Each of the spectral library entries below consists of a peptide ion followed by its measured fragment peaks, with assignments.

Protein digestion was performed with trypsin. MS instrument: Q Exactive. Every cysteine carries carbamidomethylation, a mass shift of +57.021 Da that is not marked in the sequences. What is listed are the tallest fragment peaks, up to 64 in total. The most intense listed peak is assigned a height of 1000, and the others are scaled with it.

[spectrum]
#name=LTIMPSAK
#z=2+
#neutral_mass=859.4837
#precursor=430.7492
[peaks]
86.097 1000 "immonium L/I" | 98.985 586 | 402.235 396 "y4" | 187.144 270 "a2" | 208.953 162 | 215.139 137 "b2" |
142.123 133 | 533.276 121 "y5" | 646.360 95 "y6" | 210.950 92 | 152.107 77 | 70.066 71 "immonium P" |
169.134 64 | 72.082 59 | 218.150 56 "y2" | 284.140 55 | 129.102 50 "y1-H2O" | 147.113 50 "y1" |
384.224 49 "y4-H2O" | 120.081 49 | 204.686 48 | 747.408 45 "y7" | 256.129 44 "int PSA" | 197.129 43 "b2-H2O" |
104.053 43 "immonium M" | 84.082 43 "immonium K-NH3" | 305.182 40 "y3" | 256.144 38 | 217.137 37 "int IM-CO" | 238.119 37 "int PSA-H2O" |
136.076 35 | 125.108 34 | 75.000 31 | 333.192 30 | 360.029 29 | 185.092 27 "int PS" |
74.061 27 "immonium T" | 143.118 25 | 310.213 25 "b3-H2O" | 125.071 22 | 515.266 21 "y5-H2O" | 245.132 19 "int IM" |
110.072 18 | 173.129 18 | 187.072 17 | 361.026 17 | 130.087 16 "y1-NH3" | 369.160 15 |
102.056 15 | 304.342 15 | 315.166 15 | 359.029 15 | 69.071 14 | 73.048 14 |
84.045 13 | 159.092 13 | 200.139 13 "y2-H2O"
Conf.: confident, 99%

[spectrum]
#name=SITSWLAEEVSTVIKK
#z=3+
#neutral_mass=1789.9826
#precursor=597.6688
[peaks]
173.129 1000 "a2" | 159.092 298 "immonium W" | 201.124 170 "b2" | 1103.632 163 "y10" | 357.156 100 "int TSW-H2O" | 274.119 89 "int SW" |
129.102 81 "y1-H2O" | 1032.595 69 "y9" | 275.208 60 "y2" | 675.440 60 "y6" | 272.176 56 "int WL-CO" | 130.065 52 |
375.166 48 "int TSW" | 128.107 47 | 300.171 43 "int WL" | 388.292 42 "y3" | 774.508 39 "y7" | 1216.713 39 "y11" |
161.092 39 "int TS-CO" | 187.087 38 | 246.124 34 "int SW-CO" | 255.149 21 | 270.145 20 "int VST-H2O" | 903.549 19 "y8" |
147.113 18 "y1" | 130.086 16 "y1-NH3" | 487.361 16 "y4" | 185.129 16 "int LA" | 132.081 15 | 148.554 15 |
470.241 14 | 288.155 14 "int VST" | 387.204 13 "int SWL" | 189.087 12 "int TS" | 129.407 11 | 1175.231 11 |
1086.618 11 | 627.299 11 | 157.134 11 "int LA-CO" | 1262.247 11 | 698.511 10 | 258.181 10 "y2-NH3"
Conf.: fairly confident, 95%

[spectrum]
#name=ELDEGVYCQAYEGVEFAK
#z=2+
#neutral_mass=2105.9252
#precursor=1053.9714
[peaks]
302.098 1000 "int DEG" | 1464.648 827 "y12" | 650.351 645 "y6" | 245.077 635 "int DE" | 494.261 525 "y4" | 225.123 492 "b2-H2O" |
340.150 489 "b3-H2O" | 147.113 433 "y1" | 215.139 430 "a2" | 1301.586 403 "y11" | 286.140 324 "int EGV" | 779.393 324 "y7" |
304.330 321 | 365.218 275 "y3" | 526.214 187 "b5-H2O" | 1013.495 180 "y9" | 218.150 178 "y2" | 324.101 177 "int YC" |
358.161 149 "b3" | 476.250 133 "y4-H2O" | 943.460 125 "y8 isotope" | 1141.553 125 "y10" | 615.298 124 "a6" | 1124.528 121 "y10-NH3" |
544.225 120 "b5" | 187.072 118 "int EG" | 732.646 115 | 197.128 112 | 625.282 112 "b6-H2O" | 401.167 108 "int DEGV" |
942.458 105 "y8" | 373.171 104 | 383.156 100 | 1319.423 100 | 243.134 99 "b2" | 359.497 98 |
172.301 97 | 643.294 97 "b6" | 202.217 93 | 1284.561 93 "y11-NH3" | 2010.342 93 | 283.483 92 |
148.565 91 | 508.203 90 | 209.297 89 | 329.825 87 | 694.075 87 | 889.750 83 |
375.075 82 | 217.083 79 "int DE-CO" | 283.276 79 | 373.229 78 | 190.559 77 | 431.144 77 |
170.860 76 | 231.657 75 | 513.203 73 | 192.723 73 | 241.040 71
Conf.: confident, 99%

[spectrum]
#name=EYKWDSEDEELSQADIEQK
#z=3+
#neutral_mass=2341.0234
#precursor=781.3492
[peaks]
918.455 1000 "y8" | 703.364 938 "y6" | 275.172 617 "y2" | 632.325 555 "y5" | 386.204 544 "y3-H2O" | 245.077 526 "int ED" |
404.214 469 "y3" | 517.298 465 "y4" | 258.145 458 "y2-NH3" | 831.421 429 "y7" | 201.124 423 "int LS" | 200.140 411 |
1120.549 394 | 330.129 381 | 814.394 381 "y7-NH3" | 1031.532 336 "y9" | 259.093 231 "int EE" | 216.098 227 "int SQ" |
892.437 226 | 274.122 212 | 1311.498 200 "b10" | 540.232 200 | 312.119 198 | 374.120 181 "int EDE" |
865.409 171 | 1035.404 167 "b8-H2O" | 866.392 159 | 241.082 159 "int EE-H2O" | 1053.419 156 "b8" | 589.277 156 "b4-H2O" |
444.228 151 | 284.197 149 | 704.303 148 "b5-H2O" | 779.353 147 | 171.113 141 | 1109.514 136 |
300.156 134 "int ADI" | 247.108 132 | 1591.663 131 | 1005.522 131 | 228.135 130 | 232.112 130 |
257.161 130 "y2-H2O" | 1183.458 129 | 430.212 129 "int KWD" | 265.119 127 "a2" | 651.294 121 | 249.135 120 |
199.072 120 | 890.350 120 | 215.140 119 | 248.260 115 | 229.119 115 "int DI" | 1245.710 114 |
1019.398 114 | 734.162 113 | 740.534 112 | 416.630 111 | 344.146 110 | 1118.228 108 |
1118.529 108 | 2301.258 105 | 175.210 104 | 266.526 102
Conf.: confident, 99%

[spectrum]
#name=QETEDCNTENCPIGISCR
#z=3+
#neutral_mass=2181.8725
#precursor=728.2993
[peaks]
232.111 1000 | 802.424 952 "y7" | 592.287 706 "y5" | 422.182 385 "y3" | 1196.507 323 | 183.149 271 "int PI-CO" |
204.763 182 | 260.106 174 | 705.372 174 "y6" | 452.249 173 | 215.085 144 | 1076.498 141 "y9" |
851.426 137 | 231.098 134 "int ET" | 175.119 129 "y1" | 416.177 124 | 585.215 122 "b5-H2O" | 305.181 106 |
204.769 94 | 535.266 92 "y4" | 169.097 83 | 966.450 82 | 962.453 78 "y8" | 314.134 77 |
342.129 76 "b3-NH3" | 405.156 76 "y3-NH3" | 1081.477 75 | 258.108 74 "b2" | 213.087 72 "int ET-H2O" | 187.090 46 |
268.166 44 "int PIG" | 332.145 39 | 204.773 39 | 212.103 39 | 203.103 38 "int ET-CO" | 453.161 37 |
244.093 36 "int EN" | 226.082 36 "int EN-H2O" | 1205.537 36 "y10" | 211.144 36 "int PI" | 551.319 36 | 1178.497 35 |
241.081 34 "b2-NH3" | 335.150 32 "y2" | 371.174 32 "int CPI" | 602.186 32 | 375.133 31 | 161.038 31 |
230.114 31 "a2" | 248.070 28 "int SC" | 470.188 27 "b4-H2O" | 204.777 27 | 488.197 26 "b4" | 1107.390 26 "b9" |
195.077 25 | 275.081 25 "int CN" | 318.123 25 "y2-NH3" | 240.098 24 "b2-H2O" | 359.156 24 "b3" | 877.299 24 "b7" |
357.122 24 | 1647.763 24 | 452.234 24 | 717.250 24
Conf.: confident, 99%

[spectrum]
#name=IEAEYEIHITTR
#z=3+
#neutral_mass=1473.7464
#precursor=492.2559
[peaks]
136.076 1000 "immonium Y" | 169.134 983 | 110.072 688 "immonium H" | 215.139 684 "a2" | 157.097 632 | 627.357 619 "y5" |
438.209 536 | 740.442 395 "y6" | 490.298 383 "y4" | 205.100 379 | 243.134 373 "b2" | 173.092 332 |
193.097 315 | 786.446 312 | 480.256 279 | 120.081 274 | 197.128 263 | 201.087 251 |
651.345 242 | 377.215 229 "y3" | 658.388 214 | 345.224 210 | 102.055 206 "immonium E" | 251.150 198 |
129.102 197 | 1032.548 193 "y8" | 750.415 190 | 293.113 183 | 175.119 183 "y1" | 869.483 158 "y7" |
304.345 104 | 325.187 103 | 235.144 94 | 155.081 88 | 292.140 87 | 306.181 85 |
265.118 79 | 223.156 76 | 113.739 74 | 376.218 73 | 284.135 68 | 364.149 66 "int AEY" |
183.077 66 | 460.252 65 | 885.513 65 | 676.376 64 | 559.321 62 | 129.410 61 |
543.929 59 | 312.118 59 | 148.558 56 | 200.139 56 | 239.114 55 | 523.288 55 |
304.632 55 | 733.391 55 | 245.824 53 | 284.893 53 | 448.278 53 | 1396.865 52 |
222.609 51 | 410.413 51 | 700.052 51 | 183.149 51
Conf.: confident, 99%